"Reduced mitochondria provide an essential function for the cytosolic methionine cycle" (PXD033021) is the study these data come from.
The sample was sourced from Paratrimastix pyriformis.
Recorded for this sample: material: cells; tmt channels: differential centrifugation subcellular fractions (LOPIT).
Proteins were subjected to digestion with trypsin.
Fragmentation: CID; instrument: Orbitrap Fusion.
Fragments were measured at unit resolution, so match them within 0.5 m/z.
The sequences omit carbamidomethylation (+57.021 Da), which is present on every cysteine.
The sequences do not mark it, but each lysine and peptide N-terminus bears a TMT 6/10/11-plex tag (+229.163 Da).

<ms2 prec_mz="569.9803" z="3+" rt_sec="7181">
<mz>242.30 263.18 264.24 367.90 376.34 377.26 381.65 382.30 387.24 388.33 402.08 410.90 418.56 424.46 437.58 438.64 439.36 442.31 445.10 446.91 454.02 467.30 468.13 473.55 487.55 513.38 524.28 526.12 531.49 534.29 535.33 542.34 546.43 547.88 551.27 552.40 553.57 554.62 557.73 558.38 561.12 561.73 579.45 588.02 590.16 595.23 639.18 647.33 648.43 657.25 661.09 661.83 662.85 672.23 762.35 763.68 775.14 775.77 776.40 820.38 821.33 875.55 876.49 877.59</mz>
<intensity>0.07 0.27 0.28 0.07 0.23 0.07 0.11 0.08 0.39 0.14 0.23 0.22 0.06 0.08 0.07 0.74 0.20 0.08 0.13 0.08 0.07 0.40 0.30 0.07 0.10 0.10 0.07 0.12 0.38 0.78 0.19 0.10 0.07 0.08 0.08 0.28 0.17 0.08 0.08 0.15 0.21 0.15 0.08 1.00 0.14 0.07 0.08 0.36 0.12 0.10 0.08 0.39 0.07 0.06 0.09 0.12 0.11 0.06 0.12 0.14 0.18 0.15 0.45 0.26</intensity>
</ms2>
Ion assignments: 387.24 [y3 +PDR] | 534.29 [y4 +F] | 647.33 [y5 +L] | 445.10 [y7²⁺ +LQ] | 657.25 [b5] | 820.38 [b6 +Y] | 410.90 [b6²⁺] | 467.30 [b7²⁺ +L] | 531.49 [b8²⁺ +Q] | 588.02 [b9²⁺ +L] | 661.83 [b10²⁺ +F] | 535.33 [y4+i] | 648.43 [y5+i]
Call: TAPGTYLQLFPDR
Est. probability: 99%
Runners-up: none found
PTMs: only the fixed ones; Formula: C76[13C]4H123N18[15N]O22; Monoisotopic mass: 1706.9195 Da; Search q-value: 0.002; Order taken from the database: T1-T5, P11-R13